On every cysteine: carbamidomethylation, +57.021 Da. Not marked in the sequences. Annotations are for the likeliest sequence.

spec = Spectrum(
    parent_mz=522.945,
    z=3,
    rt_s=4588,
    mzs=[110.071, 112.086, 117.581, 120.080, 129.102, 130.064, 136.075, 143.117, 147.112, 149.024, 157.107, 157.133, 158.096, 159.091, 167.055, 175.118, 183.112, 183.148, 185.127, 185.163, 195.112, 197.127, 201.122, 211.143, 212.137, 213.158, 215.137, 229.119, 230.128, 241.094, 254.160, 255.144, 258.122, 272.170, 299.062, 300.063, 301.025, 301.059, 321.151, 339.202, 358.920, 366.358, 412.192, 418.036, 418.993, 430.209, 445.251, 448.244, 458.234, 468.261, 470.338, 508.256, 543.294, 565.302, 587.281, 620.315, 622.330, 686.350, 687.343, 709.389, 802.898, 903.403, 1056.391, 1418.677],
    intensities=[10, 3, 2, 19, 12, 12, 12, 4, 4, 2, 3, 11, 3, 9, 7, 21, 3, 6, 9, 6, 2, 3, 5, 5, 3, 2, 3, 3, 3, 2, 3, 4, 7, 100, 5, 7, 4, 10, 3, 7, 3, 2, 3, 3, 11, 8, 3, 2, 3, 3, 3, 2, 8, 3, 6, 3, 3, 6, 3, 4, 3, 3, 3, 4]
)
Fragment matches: y1+ +R (175.118); y2+ +P (272.170); y4+ +AD (458.234); y5+ +E (587.281); y6+ +V (686.350); b2+ +WA (258.122); b5+ +ITA (543.294); y1-H2O+ (157.107); y2-H2O+ (254.160); y2-NH3+ (255.144); b6-H2O+ (622.330); a2+ (230.128); int PLQ (339.202); immonium R-NH3 (112.086); immonium W (159.091)
Suggested sequence: WAITAPLQVEADPR (almost certain)
Elemental formula: C71H111N19O21
Monoisotopic mass: 1565.8202 Da
Explained intensity: 43%
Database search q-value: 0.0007
Organism: Nitrospira moscoviensis
Observed mass: 1565.813 Da
Residues whose order the peaks leave open: W1-A2, I3-A5, P6-Q8, A11-D12

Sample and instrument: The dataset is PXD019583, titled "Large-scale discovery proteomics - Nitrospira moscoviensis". Source organism: Nitrospira moscoviensis. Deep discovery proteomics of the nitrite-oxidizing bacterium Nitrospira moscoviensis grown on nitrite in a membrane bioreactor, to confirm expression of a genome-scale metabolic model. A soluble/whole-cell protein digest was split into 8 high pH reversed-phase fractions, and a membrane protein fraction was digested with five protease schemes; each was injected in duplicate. Sample details: run type: fraction series; strain: M-1; genome: NZ_CP011801.1; material: cells; medium: NOB mineral salts medium with nitrite; setting: membrane bioreactor, steady state; extract: soluble protein fraction, high pH reversed-phase fractionated; fraction: high pH fraction 6. enzyme=trypsin. The spectra were recorded on Q Exactive.